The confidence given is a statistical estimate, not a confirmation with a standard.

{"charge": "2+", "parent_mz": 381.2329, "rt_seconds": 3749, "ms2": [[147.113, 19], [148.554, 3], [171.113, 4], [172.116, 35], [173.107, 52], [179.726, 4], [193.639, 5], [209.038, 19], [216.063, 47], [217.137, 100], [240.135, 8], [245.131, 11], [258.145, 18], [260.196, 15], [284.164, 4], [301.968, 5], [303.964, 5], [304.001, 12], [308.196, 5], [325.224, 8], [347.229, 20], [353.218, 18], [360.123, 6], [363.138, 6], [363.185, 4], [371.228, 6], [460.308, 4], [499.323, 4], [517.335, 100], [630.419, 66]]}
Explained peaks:
* 147.11 = y1
* 171.11 = internal LG
* 217.14 = a2
* 240.14 = internal GIS-H2O
* 245.13 = b2
* 258.15 = internal GIS
* 260.20 = y2
* 347.23 = y3
* 371.23 = internal LGIS
* 460.31 = y4
* 499.32 = y5-H2O
* 517.34 = y5
* 630.42 = y6
Candidate sequences:
* MLGISIK: 0.99
Modified residues: none | Cleavages seen: 6 of 6 | From protein: Nesprin-2 (SYNE2, F1MF78) | Location: 1390-1396 | Neutral mass: 760.451 Da | Residues the ladder does not order: none

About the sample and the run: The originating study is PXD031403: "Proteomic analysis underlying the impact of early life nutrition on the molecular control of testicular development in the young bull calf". The sample was obtained from Bos taurus. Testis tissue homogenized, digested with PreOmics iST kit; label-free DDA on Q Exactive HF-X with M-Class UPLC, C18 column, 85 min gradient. Cleavage enzyme: trypsin. Fragmentation used: HCD.